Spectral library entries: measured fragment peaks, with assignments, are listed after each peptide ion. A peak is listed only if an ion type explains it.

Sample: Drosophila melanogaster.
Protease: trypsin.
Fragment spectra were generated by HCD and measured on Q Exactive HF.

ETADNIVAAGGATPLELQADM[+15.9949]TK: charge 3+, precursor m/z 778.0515
183.15 16 = int(PL-28)
211.14 12 = int(PL)
340.19 15 = int(PLE)
513.20 9 = b5-18
581.26 32 = y5
626.28 33 = b6-18
627.27 17 = b6-17
644.28 18 = b6
645.32 8 = y6-64
692.30 8 = y6-17
709.32 22 = y6
715.35 9 = y14-18^2+
725.34 13 = b7-18
726.33 6 = b7-17
743.36 7 = b7
758.40 10 = y7-64
796.38 12 = b8-18
797.37 6 = b8-17
814.40 9 = b8
822.40 32 = y7
885.43 8 = b9
887.45 16 = y8-64
933.44 8 = y8-18
951.45 38 = y8
999.47 12 = b11
1000.53 8 = y9-64
1064.53 19 = y9
1070.51 7 = b12
1097.58 45 = y10-64
1161.59 100 = y10
1262.63 10 = y11
Confidence: near certain